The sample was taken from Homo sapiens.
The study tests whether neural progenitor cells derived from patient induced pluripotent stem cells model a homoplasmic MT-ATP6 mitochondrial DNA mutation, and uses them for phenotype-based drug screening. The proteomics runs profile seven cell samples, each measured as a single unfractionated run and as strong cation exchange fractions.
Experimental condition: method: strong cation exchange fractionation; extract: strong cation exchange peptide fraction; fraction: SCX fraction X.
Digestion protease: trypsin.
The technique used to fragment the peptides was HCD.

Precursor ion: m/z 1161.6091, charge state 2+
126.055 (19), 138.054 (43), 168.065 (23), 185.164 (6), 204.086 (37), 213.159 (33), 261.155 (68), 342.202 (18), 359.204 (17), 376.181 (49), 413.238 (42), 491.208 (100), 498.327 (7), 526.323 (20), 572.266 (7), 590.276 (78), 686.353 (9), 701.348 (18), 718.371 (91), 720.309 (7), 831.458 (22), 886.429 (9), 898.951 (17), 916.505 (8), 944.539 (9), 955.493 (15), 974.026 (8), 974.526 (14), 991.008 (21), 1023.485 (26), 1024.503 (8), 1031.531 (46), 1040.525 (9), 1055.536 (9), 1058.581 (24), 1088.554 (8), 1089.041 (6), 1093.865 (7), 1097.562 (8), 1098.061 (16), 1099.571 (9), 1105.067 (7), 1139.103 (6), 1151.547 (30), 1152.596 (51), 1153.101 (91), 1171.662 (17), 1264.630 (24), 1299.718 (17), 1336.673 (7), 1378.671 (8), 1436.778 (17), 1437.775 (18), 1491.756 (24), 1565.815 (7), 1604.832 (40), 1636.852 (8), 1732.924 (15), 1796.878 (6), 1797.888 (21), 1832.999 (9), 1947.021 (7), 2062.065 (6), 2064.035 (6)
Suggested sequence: LVEALC(+57.02)AEHQINLIKVDDNK
Assignment confidence: 99%
Elemental formula: C100H168N28O33S; Theoretical neutral mass: 2321.2049 Da; Intensity explained: 82%; Protein match: Small ribosomal subunit protein eS12 (RPS12, P25398); Residues: 64-83
Assigned peaks: 261.155 (y2) | 376.181 (y3) | 491.208 (y4) | 590.276 (y5) | 718.371 (y6) | 831.458 (y7) | 944.539 (y8) | 1058.581 (y9) | 1171.662 (y10) | 1299.718 (y11) | 1436.778 (y12) | 1565.815 (y13) | 1636.852 (y14) | 1796.878 (y15) | 898.951 (y15++) | 955.493 (y16++) | 991.008 (y17++) | 1055.536 (y18++) | 1105.067 (y19++) | 213.159 (b2) | 342.202 (b3) | 413.238 (b4) | 526.323 (b5) | 686.353 (b6) | 886.429 (b8) | 1023.485 (b9) | 1151.547 (b10) | 1264.630 (b11) | 1378.671 (b12) | 1491.756 (b13) | 1604.832 (b14) | 1732.924 (b15) | 916.505 (b16++) | 1947.021 (b17) | 974.026 (b17++) | 2062.065 (b18) | 1031.531 (b18++) | 1088.554 (b19++) | 572.266 (y5-H2O) | 701.348 (y6-NH3) | 185.164 (a2) | 498.327 (a5) | 1152.596 (prec-H2O++) | 1153.101 (prec-NH3++) | 974.526 (b17++ isotope) | 1437.775 (y12 isotope)